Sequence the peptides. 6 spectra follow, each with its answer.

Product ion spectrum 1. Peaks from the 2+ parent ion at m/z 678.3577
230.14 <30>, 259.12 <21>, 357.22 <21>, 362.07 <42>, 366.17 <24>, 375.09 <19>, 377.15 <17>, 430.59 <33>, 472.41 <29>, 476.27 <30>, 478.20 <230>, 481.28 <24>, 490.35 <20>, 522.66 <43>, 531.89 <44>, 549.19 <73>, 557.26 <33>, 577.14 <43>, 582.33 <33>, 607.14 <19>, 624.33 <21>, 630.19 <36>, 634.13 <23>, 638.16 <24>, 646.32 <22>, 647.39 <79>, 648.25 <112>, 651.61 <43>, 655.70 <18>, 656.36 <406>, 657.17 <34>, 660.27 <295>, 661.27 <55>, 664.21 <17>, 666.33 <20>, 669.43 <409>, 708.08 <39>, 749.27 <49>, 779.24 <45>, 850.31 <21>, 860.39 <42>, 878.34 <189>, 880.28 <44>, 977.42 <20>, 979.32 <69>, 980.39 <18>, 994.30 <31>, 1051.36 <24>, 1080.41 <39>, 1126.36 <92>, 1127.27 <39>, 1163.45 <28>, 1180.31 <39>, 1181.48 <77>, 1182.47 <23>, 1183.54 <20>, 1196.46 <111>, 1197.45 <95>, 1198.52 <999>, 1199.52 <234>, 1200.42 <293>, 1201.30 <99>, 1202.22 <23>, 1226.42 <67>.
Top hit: (+304.21)-GNTATETTTR
Reliability: 0.99
Next best: none close
Molecular formula: C48[13C]7H95N15[15N]2O22
Monoisotopic mass: 1354.7013 Da
Precursor error: -0.3 ppm
Annotated peaks: 362.07 -> b1 | 377.15 -> y3 | 476.27 -> b2 | 478.20 -> y4 | 549.19 -> a3 | 577.14 -> b3 | 607.14 -> y5 | 630.19 -> b4-18 | 648.25 -> b4 | 669.43 -> precursor-18(2+) | 749.27 -> b5 | 779.24 -> y7 | 850.31 -> a6 | 860.39 -> b6-18 | 878.34 -> b6 | 880.28 -> y8 | 977.42 -> y9-17 | 979.32 -> b7 | 980.39 -> b7 isotope | 994.30 -> y9 | 1080.41 -> b8 | 1163.45 -> b9-18 | 1181.48 -> b9 | 1182.47 -> b9 isotope

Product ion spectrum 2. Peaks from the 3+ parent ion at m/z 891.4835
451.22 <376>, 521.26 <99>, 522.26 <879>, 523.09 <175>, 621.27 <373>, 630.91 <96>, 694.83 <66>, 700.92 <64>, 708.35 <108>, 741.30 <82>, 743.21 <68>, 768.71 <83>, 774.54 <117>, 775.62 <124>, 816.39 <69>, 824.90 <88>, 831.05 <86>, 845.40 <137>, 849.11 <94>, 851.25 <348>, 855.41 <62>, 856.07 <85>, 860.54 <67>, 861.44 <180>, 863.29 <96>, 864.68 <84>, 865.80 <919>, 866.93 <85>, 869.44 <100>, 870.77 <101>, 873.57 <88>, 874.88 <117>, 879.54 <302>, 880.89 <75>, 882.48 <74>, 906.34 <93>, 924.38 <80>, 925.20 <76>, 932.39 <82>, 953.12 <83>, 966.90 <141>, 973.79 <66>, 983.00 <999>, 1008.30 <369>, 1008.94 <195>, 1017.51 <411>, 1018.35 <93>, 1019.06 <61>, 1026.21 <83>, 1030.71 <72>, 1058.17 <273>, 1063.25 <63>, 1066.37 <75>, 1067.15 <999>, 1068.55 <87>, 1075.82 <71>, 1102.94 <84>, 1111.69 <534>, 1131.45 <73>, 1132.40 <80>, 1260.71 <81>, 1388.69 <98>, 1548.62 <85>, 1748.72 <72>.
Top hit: (+304.21)-ELETQLLEQC(+57.02)TVDTSVAK(+304.21)
Reliability: 0.99
Next best: none close
Molecular formula: C102[13C]14H196N24[15N]4O40S
Monoisotopic mass: 2671.4235 Da
Precursor error: +1.9 ppm
Annotated peaks: 451.22 -> y1 | 522.26 -> y2 | 523.09 -> y2 isotope | 621.27 -> y3 | 630.91 -> b8(2+) | 694.83 -> b9(2+) | 708.35 -> y4 | 816.39 -> b11-18(2+) | 865.80 -> b12-18(2+) | 874.88 -> b12(2+) | 924.38 -> y6 | 932.39 -> b13(2+) | 973.79 -> b14-18(2+) | 983.00 -> b14(2+) | 1017.51 -> b15-18(2+) | 1067.15 -> b16-18(2+) | 1075.82 -> b16(2+) | 1102.94 -> b17-18(2+) or b17-17(2+) | 1111.69 -> b17(2+) | 1131.45 -> b7 | 1260.71 -> b8 | 1388.69 -> b9 | 1548.62 -> b10 | 1748.72 -> b12

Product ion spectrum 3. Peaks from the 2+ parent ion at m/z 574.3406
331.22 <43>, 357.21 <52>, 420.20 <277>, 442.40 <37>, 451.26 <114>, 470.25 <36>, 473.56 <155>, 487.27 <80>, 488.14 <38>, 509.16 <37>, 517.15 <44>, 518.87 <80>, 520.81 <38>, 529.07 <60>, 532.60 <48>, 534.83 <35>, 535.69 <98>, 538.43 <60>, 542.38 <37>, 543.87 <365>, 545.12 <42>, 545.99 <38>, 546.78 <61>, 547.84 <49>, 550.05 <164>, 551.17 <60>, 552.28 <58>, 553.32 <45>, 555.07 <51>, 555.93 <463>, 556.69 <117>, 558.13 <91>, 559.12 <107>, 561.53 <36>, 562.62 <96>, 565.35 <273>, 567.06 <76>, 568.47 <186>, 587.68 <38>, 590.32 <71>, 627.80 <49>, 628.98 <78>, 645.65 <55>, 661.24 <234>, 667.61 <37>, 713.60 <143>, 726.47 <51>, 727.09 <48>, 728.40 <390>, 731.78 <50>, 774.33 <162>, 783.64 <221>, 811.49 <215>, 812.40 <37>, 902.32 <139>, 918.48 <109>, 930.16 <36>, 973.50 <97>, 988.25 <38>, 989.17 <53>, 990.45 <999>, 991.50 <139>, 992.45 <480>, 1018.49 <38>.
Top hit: (+304.21)-DVAAIQAR
Reliability: 0.99
Next best: none close
Molecular formula: C43[13C]7H87N13[15N]2O15
Monoisotopic mass: 1146.6682 Da
Precursor error: -1.3 ppm
Annotated peaks: 420.20 -> b1 | 487.27 -> y4 | 558.13 -> y5 | 565.35 -> precursor-18(2+) | 590.32 -> b3 | 661.24 -> b4 | 728.40 -> y7 | 774.33 -> b5 | 902.32 -> b6 | 973.50 -> b7

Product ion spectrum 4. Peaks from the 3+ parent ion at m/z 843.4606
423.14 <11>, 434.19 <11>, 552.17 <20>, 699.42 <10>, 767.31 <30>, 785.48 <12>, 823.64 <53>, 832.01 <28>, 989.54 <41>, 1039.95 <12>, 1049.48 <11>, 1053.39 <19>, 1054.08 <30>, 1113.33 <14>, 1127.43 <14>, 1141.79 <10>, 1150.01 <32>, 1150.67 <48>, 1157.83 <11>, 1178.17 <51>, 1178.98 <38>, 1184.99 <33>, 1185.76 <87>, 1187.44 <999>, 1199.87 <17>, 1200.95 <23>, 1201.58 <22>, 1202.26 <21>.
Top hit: (+304.21)-EK(+304.21)EMASMK(+304.21)EEFTR
Reliability: 0.90
Next best: none close
Molecular formula: C91[13C]21H185N21[15N]6O33S2
Monoisotopic mass: 2527.3596 Da
Precursor error: +0.1 ppm
Annotated peaks: 767.31 -> y10(2+) | 832.01 -> y11(2+) | 989.54 -> b9(2+)

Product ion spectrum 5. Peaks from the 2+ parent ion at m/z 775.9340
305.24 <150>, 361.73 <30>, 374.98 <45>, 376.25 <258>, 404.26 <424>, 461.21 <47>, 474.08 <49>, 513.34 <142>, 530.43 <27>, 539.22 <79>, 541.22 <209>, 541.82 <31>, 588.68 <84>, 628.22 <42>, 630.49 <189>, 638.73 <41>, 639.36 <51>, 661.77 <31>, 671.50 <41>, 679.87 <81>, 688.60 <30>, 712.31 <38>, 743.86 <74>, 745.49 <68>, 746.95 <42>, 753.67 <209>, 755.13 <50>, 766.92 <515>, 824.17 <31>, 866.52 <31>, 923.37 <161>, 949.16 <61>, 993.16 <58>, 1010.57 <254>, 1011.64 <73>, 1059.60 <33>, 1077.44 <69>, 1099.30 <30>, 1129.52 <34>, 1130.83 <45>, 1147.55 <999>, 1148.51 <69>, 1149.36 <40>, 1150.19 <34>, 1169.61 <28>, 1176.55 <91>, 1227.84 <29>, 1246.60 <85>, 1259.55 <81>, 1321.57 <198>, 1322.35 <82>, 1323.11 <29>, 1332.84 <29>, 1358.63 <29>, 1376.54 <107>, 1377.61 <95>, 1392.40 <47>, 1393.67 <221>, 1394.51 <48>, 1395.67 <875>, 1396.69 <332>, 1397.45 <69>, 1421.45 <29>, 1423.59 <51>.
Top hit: (+304.21)-VHSGTYQVTVR
Reliability: 0.99
Next best: none close
Molecular formula: C62[13C]7H112N18[15N]2O20
Monoisotopic mass: 1549.8537 Da
Precursor error: -0.2 ppm
Annotated peaks: 374.98 -> y3 | 376.25 -> a1 | 404.26 -> b1 | 474.08 -> y4 | 513.34 -> a2 | 541.22 -> b2 | 588.68 -> b8(2+) | 628.22 -> b3 | 766.92 -> precursor-18(2+) | 866.52 -> y7 | 923.37 -> y8 | 1010.57 -> y9 | 1011.64 -> y9 isotope | 1059.60 -> b7-18 | 1077.44 -> b7 | 1129.52 -> y10-18 | 1147.55 -> y10 | 1148.51 -> y10 isotope | 1176.55 -> b8 | 1259.55 -> b9-18 | 1358.63 -> b10-18 | 1376.54 -> b10 | 1377.61 -> b10 isotope

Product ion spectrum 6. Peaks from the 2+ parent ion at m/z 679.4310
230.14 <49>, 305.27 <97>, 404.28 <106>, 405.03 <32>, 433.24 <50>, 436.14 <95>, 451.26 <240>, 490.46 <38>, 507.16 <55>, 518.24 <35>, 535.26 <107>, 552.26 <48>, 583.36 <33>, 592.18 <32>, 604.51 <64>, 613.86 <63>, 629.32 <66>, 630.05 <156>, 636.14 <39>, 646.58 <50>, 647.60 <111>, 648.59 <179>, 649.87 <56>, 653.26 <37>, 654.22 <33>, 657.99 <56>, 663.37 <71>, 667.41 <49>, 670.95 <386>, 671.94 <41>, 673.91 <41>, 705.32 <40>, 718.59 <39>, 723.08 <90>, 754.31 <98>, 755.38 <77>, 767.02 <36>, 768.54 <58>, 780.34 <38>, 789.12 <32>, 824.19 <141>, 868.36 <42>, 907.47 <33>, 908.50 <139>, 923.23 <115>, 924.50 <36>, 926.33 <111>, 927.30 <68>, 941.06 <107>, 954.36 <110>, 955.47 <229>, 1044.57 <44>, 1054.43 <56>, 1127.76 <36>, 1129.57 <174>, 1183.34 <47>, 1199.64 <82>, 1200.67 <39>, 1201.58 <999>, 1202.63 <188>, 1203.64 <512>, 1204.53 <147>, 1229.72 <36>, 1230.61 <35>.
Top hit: (+304.21)-VSITTTK(+304.21)
Reliability: 0.90
Next best: none close
Molecular formula: C48[13C]14H110N10[15N]4O18
Monoisotopic mass: 1356.8474 Da
Precursor error: +0.1 ppm
Annotated peaks: 404.28 -> b1 | 433.24 -> y1-18 | 451.26 -> y1 | 535.26 -> y2-17 | 552.26 -> y2 | 653.26 -> y3 | 705.32 -> b4 | 754.31 -> y4 | 907.47 -> b6 | 954.36 -> y6

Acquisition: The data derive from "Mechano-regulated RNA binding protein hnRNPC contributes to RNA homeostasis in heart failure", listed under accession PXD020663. The sample originates from Homo sapiens. The protein sample was treated with trypsin for digestion. The instrument in this experiment was Orbitrap Fusion Lumos; ions were fragmented by CID. Fragments were measured at unit resolution, so match them within 0.5 m/z.